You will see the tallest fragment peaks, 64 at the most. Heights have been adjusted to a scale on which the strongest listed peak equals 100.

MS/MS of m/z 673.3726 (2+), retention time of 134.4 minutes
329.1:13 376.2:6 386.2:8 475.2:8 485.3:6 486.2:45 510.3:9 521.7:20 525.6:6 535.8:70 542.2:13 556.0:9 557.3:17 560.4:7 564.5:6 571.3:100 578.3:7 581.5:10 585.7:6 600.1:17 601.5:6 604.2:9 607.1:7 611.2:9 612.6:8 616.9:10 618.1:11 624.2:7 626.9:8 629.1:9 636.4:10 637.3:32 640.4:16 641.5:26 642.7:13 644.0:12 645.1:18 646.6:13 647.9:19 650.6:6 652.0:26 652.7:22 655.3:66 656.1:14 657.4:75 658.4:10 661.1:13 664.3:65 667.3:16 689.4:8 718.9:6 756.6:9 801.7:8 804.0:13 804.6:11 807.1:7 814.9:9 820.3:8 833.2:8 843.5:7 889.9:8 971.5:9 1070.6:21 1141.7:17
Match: (tmt)-RGVDVSQVAW 99%
Modifications: a TMT 6/10/11-plex tag on the N-terminus; Monoisotopic mass: 1344.7353 Da; Intensity explained: 45%; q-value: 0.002; Precursor neutral mass: 1344.731 Da; Order not fixed by the main ion series: G2-V3
Peak identities: 689.4 (y6), 804.6 (y7), 386.2 (b1), 542.2 (b3), 657.4 (b4), 756.6 (b5), 843.5 (b6), 971.5 (b7), 1070.6 (b8), 535.8 (b8++), 1141.7 (b9), 571.3 (b9++), 485.3 (y4-H2O), 640.4 (b4-NH3), 486.2 (b7++ or y4-NH3), 664.3 (parent-H2O++), 658.4 (b4 isotope)

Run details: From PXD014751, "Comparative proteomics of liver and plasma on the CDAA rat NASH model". Origin (species): Rattus norvegicus. Experimental condition: strain: Han Wistar (RjHan:WI); time: 12 weeks on diet; diet: CDAA and CSAA animals mixed in one TMT plex. The sample was digested using trypsin. For these measurements the instrument was Orbitrap Fusion Lumos and fragmentation was done by CID. Fragment tolerance: 0.5 m/z.